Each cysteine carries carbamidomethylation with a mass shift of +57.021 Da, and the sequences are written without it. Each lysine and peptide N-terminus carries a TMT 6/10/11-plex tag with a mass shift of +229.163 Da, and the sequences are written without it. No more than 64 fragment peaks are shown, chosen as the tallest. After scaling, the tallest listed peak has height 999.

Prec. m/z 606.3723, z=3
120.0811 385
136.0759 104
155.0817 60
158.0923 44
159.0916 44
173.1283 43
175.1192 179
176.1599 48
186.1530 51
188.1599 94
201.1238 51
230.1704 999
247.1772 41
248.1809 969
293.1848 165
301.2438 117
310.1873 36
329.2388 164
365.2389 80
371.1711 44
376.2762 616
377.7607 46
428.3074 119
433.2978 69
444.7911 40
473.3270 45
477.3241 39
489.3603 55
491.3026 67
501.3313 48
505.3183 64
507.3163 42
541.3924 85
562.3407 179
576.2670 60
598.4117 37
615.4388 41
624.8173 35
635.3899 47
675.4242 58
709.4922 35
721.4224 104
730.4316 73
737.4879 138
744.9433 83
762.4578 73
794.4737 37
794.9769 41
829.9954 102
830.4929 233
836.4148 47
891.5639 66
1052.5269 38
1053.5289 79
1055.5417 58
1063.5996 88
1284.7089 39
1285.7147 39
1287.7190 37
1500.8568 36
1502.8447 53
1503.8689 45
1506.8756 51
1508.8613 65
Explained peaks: 376.28 y1 +K, 491.30 y2 +D, 562.34 y3 +A, 675.42 y4 +I, 762.46 y5 +S, 1063.60 y8 +PGF, 744.94 y12 2+, 329.24 b1 +V, 428.31 b2 +V, 541.39 b3 +L, 598.41 b4 +G, 377.76 b5 2+ +R, 721.42 b12 2+, 737.49 b5-NH3, 891.56 b7-NH3, 301.24 a1, 120.08 immonium F, 230.17 whole tag
Assignment: VVLGRPGFSIADK (prob. 0.99)
Formula: C78[13C]8H143N19[15N]2O21 | Precursor mass error: -1.4 ppm | Bonds covered: 10 of 12 | Protein's organism: Homo sapiens | Neutral mass: 1816.095 Da | Cleavage: one end was not made by the enzyme | Residues whose order the peaks leave open: P6-F8

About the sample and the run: Species: Homo sapiens. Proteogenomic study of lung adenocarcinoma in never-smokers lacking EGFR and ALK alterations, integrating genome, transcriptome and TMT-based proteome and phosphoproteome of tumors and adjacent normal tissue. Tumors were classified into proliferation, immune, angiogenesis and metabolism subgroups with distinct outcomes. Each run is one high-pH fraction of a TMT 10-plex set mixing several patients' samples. The sample was digested using trypsin. For these measurements the instrument was Q Exactive and fragmentation was done by HCD.